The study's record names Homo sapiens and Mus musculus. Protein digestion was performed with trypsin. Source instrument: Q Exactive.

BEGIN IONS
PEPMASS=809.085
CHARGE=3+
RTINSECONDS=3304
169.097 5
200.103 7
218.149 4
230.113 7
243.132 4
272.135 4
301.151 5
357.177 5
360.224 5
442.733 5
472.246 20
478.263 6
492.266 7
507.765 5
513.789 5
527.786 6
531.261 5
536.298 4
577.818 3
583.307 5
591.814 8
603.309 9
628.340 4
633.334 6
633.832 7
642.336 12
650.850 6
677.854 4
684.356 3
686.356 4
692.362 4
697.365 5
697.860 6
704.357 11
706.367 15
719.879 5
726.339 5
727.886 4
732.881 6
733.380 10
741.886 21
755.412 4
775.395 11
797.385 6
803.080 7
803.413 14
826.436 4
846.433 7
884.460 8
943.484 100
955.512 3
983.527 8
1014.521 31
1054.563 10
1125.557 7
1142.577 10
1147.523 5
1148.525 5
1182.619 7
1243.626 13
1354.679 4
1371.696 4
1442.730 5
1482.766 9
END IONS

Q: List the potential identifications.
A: DRGGAGKLEVAQTQAPAATGGEAAAK
Posterior probability: 99%

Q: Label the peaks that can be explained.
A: 943.484 = y11 | 1014.521 = y12 | 741.886 = b15^2 | 472.246 = y11^2 | 706.367 = b14^2 | 803.413 = parent-NH3^3 | 1243.626 = y14 | 642.336 = b7 | 775.395 = y9 | 704.357 = y8 | 1054.563 = b11 | 1142.577 = y13 | 733.380 = b15-NH3^2 | 1482.766 = b15 | 603.309 = y7 | 884.460 = b9 | 983.527 = b10 | 591.814 = b12^2 | 230.113 = internal QT | 803.080 = parent-H2O^3 | 846.433 = y10 | 200.103 = internal AQ | 633.832 = b13-H2O^2 isotope | 1125.557 = y13-NH3 | 492.266 = b10^2 | 1182.619 = b12 | 732.881 = b15-H2O^2 | 527.786 = b11^2 | 633.334 = b13-H2O^2 | 697.860 = b14-NH3^2 | 360.224 = y4 | 697.365 = b14-H2O^2 | 1442.730 = y16 | 583.307 = b12-NH3^2 | 301.151 = internal AQT | 169.097 = internal AP | 507.765 = y12^2 | 442.733 = b9^2 | 218.149 = y2 | 755.412 = b8 | 1371.696 = y15 | 243.132 = internal LE | 272.135 = b2

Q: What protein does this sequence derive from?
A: Protein AHNAK2 (AHNAK2, Q8IVF2, Homo sapiens), residues 5206 to 5231.